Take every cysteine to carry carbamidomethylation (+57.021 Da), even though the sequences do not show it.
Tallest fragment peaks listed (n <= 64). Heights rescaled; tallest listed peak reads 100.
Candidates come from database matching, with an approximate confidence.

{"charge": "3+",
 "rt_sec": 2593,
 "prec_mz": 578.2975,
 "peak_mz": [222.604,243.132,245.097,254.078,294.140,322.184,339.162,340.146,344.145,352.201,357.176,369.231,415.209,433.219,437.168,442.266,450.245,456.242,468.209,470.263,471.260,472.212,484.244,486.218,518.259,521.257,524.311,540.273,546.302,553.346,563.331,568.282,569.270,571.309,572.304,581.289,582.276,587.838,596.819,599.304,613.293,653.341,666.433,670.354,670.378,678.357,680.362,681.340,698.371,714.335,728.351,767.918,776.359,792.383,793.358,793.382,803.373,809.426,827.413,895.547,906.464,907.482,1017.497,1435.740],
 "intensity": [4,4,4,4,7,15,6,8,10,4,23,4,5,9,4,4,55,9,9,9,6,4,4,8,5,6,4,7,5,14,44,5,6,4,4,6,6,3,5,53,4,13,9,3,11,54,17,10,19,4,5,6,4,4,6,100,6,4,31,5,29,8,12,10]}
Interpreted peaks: b2 (243.132), y2 (322.184), b3-H2O (339.162), b3-NH3 (340.146), int(IDD) (344.145), b3 (357.176), y3-NH3 (433.219), a4 (442.266), y3 (450.245), int(NLEV) (456.242), b4 (470.263), int(ENLE) (486.218), y8++ (518.259), y4-NH3 (546.302), y4 (563.331), a5 (571.309), b5-H2O (581.289), b5-NH3 (582.276), b5 (599.304), a6 (670.378), y5 (678.357), b6-H2O (680.362), b6-NH3 (681.340), b6 (698.371), y6-NH3 (776.359), y6 (793.382), b7 (827.413), y7 (906.464), y8-H2O (1017.497)
Candidate: LENLEVEIDDLQFR
ID confidence: confident, 99%
Could also be: nothing close
Chemical formula: C76H121N19O27; Explained intensity: 74%; Source protein: Chaperone protein ClpB (clpB, Q9A9T4); Location: 441-454; Species: Caulobacter vibrioides; Observed mass: 1731.871 Da

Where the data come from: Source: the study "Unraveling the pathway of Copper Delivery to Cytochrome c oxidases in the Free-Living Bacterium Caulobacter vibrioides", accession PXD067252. The sample material stems from Caulobacter vibrioides NA1000. Sample conditions: strain: NA1000; material: whole cells. The peptides result from digestion with trypsin. Instrument: timsTOF Pro.